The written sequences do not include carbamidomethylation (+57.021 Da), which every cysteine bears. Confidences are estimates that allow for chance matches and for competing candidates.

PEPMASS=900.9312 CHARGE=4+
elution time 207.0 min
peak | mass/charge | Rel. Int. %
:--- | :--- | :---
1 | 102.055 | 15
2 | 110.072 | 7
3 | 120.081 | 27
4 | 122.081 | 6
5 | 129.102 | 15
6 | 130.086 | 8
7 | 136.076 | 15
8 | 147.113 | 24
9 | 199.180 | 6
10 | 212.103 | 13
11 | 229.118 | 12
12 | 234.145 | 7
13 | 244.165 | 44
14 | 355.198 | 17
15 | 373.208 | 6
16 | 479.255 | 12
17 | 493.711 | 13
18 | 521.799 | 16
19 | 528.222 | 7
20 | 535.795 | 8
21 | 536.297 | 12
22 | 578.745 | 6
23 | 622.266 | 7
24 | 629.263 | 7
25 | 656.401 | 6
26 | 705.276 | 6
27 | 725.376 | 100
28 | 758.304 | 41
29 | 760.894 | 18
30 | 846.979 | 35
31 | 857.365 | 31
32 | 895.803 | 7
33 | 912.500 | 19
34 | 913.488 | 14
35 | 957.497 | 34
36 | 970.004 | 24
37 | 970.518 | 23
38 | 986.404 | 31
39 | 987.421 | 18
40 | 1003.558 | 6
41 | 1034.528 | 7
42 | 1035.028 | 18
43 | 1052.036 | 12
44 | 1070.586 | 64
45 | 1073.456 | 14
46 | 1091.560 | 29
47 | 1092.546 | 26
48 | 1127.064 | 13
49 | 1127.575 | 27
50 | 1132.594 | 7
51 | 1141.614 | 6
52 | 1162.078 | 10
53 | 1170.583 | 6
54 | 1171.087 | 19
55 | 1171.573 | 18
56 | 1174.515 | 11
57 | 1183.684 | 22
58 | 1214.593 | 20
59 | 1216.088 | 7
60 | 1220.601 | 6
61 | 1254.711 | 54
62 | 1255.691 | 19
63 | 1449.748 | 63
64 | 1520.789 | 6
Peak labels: y_1 +K = 147.113, y_2 +P = 244.165, y_3 +E = 373.208, y_6 +LAV = 656.401, y_15²⁺ = 846.979, y_16²⁺ +M = 912.500, y_17²⁺ +D = 970.004, y_18²⁺ +E = 1034.528, y_19²⁺ +N = 1091.560, y_20²⁺ +A = 1127.064, y_21²⁺ +S = 1170.583, b_5 = 629.263, b_6 +E = 758.304, b_7 +V = 857.365, b_8 +E = 986.404, b_8²⁺ = 493.711, b_9 +S = 1073.456, b_10 +T = 1174.515, y_1-H2O = 129.102, y_1-NH3 = 130.086, y_3-H2O = 355.198, y_21-NH3²⁺ = 1162.078, b_9-H2O²⁺ = 528.222, b_10-H2O²⁺ = 578.745, b_11-H2O²⁺ = 622.266, imm. E = 102.055, y_20²⁺ isotope = 1127.575
Assignment: DRNENEVESTSSANEDMPVERILEAELAVEPK (0.99)
PTMs: none
Elemental formula: C148H242N42O60S
Precursor error: +1.7 ppm
Explained intensity: 39%
Bond coverage: 17 of 31
From protein: Retinoic acid receptor RXR-alpha (RXRA, P19793)
Protein positions: 214-245
Measured neutral mass: 3599.696 Da
Residues whose order the peaks leave open: D1-N5, P18-E26, L27-V29

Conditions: Sample: Homo sapiens. Sample details: method: Q Exactive, LC-MS/MS. The protein sample was treated with trypsin for digestion. The data were collected using HCD fragmentation.